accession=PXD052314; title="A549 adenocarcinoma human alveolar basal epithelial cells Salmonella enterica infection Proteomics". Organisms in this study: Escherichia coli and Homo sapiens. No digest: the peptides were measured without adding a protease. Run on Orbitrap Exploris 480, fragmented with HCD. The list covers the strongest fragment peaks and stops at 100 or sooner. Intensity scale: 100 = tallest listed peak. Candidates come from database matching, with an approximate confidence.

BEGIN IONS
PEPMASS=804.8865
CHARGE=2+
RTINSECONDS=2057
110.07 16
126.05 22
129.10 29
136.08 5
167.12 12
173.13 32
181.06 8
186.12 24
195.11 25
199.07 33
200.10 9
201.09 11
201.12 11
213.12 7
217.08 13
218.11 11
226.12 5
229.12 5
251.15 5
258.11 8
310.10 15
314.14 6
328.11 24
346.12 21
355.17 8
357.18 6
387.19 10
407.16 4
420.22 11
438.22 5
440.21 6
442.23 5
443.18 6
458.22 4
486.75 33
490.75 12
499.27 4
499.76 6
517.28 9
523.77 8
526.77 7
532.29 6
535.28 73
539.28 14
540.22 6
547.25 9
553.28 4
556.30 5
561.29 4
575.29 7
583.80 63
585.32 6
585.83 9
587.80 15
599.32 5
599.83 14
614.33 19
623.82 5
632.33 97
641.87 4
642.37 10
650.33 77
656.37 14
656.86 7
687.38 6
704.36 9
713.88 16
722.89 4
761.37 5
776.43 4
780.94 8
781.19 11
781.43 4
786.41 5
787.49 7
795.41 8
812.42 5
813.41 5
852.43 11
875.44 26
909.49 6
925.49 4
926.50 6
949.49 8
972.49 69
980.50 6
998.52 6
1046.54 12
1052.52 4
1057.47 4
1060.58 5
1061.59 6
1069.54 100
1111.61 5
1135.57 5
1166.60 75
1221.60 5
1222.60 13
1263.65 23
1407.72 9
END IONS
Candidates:
1. (ac)-SSEPPPPPQPPTHQA, probability 99%
Molecular formula: C71H105N19O24; Calculated monoisotopic mass: 1607.7580 Da; Error: +0.3 ppm; Share of listed intensity explained: 61%; Backbone bonds with an ion: 10 of 14; Protein's organism: Homo sapiens; Residues the ladder does not order: S1-S2, P8-Q9, P11-T12, Q14-A15
Fragment assignments: 218.11: y2, 355.17: y3, 553.28: y5, 650.33: y6, 875.44: y8, 438.22: y8(2+), 972.49: y9, 486.75: y9(2+), 1069.54: y10, 535.28: y10(2+), 1166.60: y11, 583.80: y11(2+), 1263.65: y12, 632.33: y12(2+), 217.08: b2, 346.12: b3, 443.18: b4, 200.10: y2-H2O, 201.09: y2-NH3, 1052.52: y10-NH3, 575.29: y11-NH3(2+), 623.82: y12-NH3(2+), 199.07: b2-H2O, 328.11: b3-H2O, 167.12: int PP-CO, 195.11: int PP, 226.12: int PQ, 314.14: int SEP, 420.22: int PPPQ, 517.28: int PPPPQ, 614.33: int PPPPPQ, 110.07: Imm-H